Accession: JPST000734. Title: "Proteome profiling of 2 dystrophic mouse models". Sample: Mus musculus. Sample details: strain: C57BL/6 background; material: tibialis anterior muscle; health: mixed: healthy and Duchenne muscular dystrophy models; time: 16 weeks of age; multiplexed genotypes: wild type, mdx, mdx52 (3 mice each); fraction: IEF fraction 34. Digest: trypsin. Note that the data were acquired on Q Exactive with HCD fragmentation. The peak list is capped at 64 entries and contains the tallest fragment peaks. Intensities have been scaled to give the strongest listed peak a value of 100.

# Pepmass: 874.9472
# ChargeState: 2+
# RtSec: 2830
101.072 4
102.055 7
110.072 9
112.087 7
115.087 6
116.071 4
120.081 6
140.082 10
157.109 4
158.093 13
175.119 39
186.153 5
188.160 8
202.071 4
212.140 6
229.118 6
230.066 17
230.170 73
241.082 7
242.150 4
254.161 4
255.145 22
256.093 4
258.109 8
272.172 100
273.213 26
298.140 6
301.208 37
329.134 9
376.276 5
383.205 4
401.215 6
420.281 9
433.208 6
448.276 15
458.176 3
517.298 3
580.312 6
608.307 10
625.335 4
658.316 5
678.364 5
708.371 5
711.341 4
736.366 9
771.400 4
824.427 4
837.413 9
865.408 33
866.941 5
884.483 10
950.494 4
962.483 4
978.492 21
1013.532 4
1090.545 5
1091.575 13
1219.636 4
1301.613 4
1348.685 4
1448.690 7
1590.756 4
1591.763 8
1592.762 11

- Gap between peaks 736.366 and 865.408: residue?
  Gap 129.042: glutamate (E), residue mass 129.043.

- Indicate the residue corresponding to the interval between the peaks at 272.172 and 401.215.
  The interval measures 129.043 and matches glutamate (E), residue mass 129.043.

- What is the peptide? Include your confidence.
  (tmt)-AFC(cam)QELLQEEPR (high)

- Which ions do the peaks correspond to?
  272.17  y2
230.17  tag ion
175.12  y1
301.21  b1
865.41  b5
273.21  a1
255.15  y2-17
978.49  b6
448.28  b2
158.09  y1-17
1091.58  b7
608.31  b3
884.48  y7
420.28  a2
736.37  b4
837.41  a5
258.11  internal-QE
112.09  immonium R-17
102.06  immonium E
1448.69  y11
580.31  a3
120.08  immonium F
401.22  y3
658.32  y5
708.37  a4
1301.61  y10
771.40  y6
1219.64  b8
254.16  y2-18
1013.53  y8
242.15  internal-LQ
383.21  y3-18
101.07  immonium Q
950.49  a6
157.11  y1-18
1348.69  b9

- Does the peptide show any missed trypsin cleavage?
  Missed sites: 0.

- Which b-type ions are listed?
  b1, b2, b3, b4, b5, b6, b7, b8 and b9.

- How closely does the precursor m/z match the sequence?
  Calculated m/z 874.9456 implies an error of +1.8 ppm.

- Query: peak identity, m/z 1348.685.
  Peak m/z 1348.685 -> b9: the first 9 residues (AFCQELLQE), charge 1+.